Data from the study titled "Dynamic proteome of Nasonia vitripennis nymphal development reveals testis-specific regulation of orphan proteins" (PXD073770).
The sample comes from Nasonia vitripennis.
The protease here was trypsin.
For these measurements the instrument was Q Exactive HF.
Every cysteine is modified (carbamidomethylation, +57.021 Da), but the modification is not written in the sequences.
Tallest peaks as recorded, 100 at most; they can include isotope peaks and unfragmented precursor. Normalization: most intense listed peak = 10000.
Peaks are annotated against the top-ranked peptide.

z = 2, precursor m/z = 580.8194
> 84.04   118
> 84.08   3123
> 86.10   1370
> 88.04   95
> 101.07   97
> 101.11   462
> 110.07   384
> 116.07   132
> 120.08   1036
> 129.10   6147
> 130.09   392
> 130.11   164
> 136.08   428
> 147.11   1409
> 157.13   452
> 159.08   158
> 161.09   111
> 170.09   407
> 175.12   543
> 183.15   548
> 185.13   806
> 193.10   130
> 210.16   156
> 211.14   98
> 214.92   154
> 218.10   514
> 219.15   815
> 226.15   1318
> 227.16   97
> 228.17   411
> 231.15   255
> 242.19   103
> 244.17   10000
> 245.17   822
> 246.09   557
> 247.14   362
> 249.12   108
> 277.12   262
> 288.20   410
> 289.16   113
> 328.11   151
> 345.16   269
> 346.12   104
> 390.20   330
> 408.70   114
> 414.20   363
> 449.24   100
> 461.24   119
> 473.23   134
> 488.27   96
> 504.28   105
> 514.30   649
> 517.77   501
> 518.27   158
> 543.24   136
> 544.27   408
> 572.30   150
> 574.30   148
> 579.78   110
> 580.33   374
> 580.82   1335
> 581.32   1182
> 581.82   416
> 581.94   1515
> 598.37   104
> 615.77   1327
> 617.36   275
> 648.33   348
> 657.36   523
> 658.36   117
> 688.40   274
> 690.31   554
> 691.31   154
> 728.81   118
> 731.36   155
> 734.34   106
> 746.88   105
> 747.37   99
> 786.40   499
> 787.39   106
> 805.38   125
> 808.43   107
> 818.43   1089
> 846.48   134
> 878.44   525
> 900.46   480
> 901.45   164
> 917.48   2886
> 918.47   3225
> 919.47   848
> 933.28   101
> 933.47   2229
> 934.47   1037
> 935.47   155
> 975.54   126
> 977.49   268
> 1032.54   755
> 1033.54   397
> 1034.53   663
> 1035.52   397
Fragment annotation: 147.11 y1, 244.17 y2, 473.23 y4, 544.27 y5, 657.36 y6, 786.40 y7, 933.47 y8, 1032.54 y9, 228.17 b2, 504.28 b4, 617.36 b5, 688.40 b6, 917.48 b8, 129.10 y1-H2O, 130.09 y1-NH3, 226.15 y2-H2O, 210.16 b2-H2O, 211.14 b2-NH3, 900.46 b8-NH3, 101.11 a1, 572.30 prec-NH3^2+, 580.82 prec^2+, 157.13 int(LA-CO), 185.13 int(LA), 219.15 int(VF-CO), 247.14 int(VF), 249.12 int(FE-CO), 277.12 int(FE), 390.20 int(FEL), 414.20 int(LAND), 461.24 int(FELA), 84.04 imm(E-H2O), 84.08 imm(K-NH3), 86.10 imm(L/I), 88.04 imm(D), 120.08 imm(F), 130.11 y1-H2O iso1, 227.16 y2-H2O iso1, 245.17 y2 iso1, 581.32 prec^2+ iso1, 581.82 prec^2+ iso2, 658.36 y6 iso1, 787.39 y7 iso1, 934.47 y8 iso1, 935.47 y8 iso2, 1033.54 y9 iso1
Suggested sequence: KVFELANDPK 0.99
Modifications: none
Formula: C53H85N13O16
Theoretical neutral mass: 1159.6237 Da
Precursor mass error: +0.5 ppm
Intensity explained: 69%
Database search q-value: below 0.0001
Protein: PurE domain-containing protein (100122105, A0A7M7G957)
Position in protein: 17-26
Organism: Nasonia vitripennis
Observed mass: 1159.624 Da